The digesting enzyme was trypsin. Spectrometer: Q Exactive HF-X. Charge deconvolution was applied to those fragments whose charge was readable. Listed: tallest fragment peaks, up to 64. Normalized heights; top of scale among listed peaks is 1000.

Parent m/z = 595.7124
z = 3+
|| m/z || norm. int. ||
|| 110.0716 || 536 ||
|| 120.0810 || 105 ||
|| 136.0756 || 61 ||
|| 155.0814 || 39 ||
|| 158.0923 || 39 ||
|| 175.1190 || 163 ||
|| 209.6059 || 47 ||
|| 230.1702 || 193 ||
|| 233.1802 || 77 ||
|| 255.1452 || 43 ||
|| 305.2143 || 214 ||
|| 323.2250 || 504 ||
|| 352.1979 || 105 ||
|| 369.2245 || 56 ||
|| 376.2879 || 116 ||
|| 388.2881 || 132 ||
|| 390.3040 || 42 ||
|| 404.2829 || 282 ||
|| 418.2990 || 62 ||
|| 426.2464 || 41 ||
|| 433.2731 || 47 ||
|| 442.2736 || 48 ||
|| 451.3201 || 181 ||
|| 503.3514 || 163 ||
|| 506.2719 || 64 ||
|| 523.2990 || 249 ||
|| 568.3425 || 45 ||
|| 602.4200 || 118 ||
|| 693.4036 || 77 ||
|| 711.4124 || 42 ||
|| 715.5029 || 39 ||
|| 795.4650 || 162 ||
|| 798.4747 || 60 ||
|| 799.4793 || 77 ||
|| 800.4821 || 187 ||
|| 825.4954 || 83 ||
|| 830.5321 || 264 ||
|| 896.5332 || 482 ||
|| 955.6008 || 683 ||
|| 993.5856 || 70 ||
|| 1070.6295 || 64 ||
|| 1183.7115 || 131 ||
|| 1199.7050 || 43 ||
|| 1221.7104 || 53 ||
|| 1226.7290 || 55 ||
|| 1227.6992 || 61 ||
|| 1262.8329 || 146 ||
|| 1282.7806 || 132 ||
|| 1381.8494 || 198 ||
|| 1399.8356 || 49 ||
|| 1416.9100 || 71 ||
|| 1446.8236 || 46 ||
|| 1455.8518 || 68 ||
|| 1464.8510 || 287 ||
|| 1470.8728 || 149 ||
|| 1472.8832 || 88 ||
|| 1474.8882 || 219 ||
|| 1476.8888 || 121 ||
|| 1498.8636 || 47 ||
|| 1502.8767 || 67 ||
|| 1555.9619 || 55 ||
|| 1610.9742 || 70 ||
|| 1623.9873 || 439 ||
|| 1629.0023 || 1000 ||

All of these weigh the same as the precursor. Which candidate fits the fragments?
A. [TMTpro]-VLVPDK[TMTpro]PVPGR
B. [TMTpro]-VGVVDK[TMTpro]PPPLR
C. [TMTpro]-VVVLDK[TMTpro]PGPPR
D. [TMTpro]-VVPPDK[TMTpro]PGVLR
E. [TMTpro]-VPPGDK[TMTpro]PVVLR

C, which is [TMTpro]-VVVLDK[TMTpro]PGPPR.

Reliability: almost certain
What each peak is:
158.0923 → y1-NH3
175.1190 → y1
255.1452 → y2-NH3
305.2143 → intact tag
352.1979 → y3-NH3
369.2245 → y3
376.2879 → a1
404.2829 → b1
426.2464 → y4
503.3514 → b2
506.2719 → y5-NH3
523.2990 → y5
602.4200 → b3
715.5029 → b4
830.5321 → b5
955.6008 → y6
1070.6295 → y7
1183.7115 → y8
1262.8329 → b6
1282.7806 → y9
1381.8494 → y10
1416.9100 → b8